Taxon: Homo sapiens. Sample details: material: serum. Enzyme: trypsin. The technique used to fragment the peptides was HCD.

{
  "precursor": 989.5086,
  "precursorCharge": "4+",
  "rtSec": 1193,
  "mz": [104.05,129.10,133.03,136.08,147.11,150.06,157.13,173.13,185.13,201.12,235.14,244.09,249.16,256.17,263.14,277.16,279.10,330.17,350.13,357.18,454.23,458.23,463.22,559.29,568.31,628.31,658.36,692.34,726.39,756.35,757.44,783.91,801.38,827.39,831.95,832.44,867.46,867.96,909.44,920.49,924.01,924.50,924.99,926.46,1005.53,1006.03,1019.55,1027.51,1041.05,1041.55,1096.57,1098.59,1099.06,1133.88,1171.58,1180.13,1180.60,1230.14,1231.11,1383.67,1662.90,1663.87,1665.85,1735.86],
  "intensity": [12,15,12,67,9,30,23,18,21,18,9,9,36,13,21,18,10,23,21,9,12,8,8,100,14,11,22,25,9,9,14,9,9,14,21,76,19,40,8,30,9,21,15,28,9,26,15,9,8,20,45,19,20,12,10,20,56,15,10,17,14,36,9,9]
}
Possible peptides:
1) AIAANEADAVTLDAGLVYDAYLAPN[Deamidated]NLKPVVAEFYGSK, 70%
2) AIAANEADAVTLDAGLVYDAYLAPNN[Deamidated]LKPVVAEFYGSK, 25%
The site of the modification is ambiguous.
From protein: Serotransferrin (TF, P02787) | Neutral mass: 3954.005 Da
Assignments, assuming the first:
147.11 → y1+ +K
454.23 → y4+ +YGS
801.38 → y7+ +AEF
1096.57 → y10+ +PVV
783.91 → y14++
1663.87 → y15+ +P
832.44 → y15++
867.96 → y16++ +A
924.50 → y17++ +L
1006.03 → y18++ +Y
1041.55 → y19++ +A
1099.06 → y20++ +D
1180.60 → y21++ +Y
1230.14 → y22++ +V
185.13 → b2+ +AI
256.17 → b3+ +A
756.35 → b8+
827.39 → b9+ +A
926.46 → b10+ +V
1027.51 → b11+ +T
1383.67 → b15+
129.10 → y1-H2O+
1171.58 → y21-H2O++
909.44 → b10-NH3+
157.13 → a2+
173.13 → VT-CO internal
201.12 → VT internal
235.14 → VY-CO internal
244.09 → NE internal
249.16 → YL-CO internal
263.14 → VY internal
277.16 → YL internal
279.10 → YD internal
330.17 → TLD internal
350.13 → YDA internal
357.18 → ADAV internal
463.22 → DAYL internal
568.31 → PN[Deamidated]NLK internal
136.08 → Imm-Y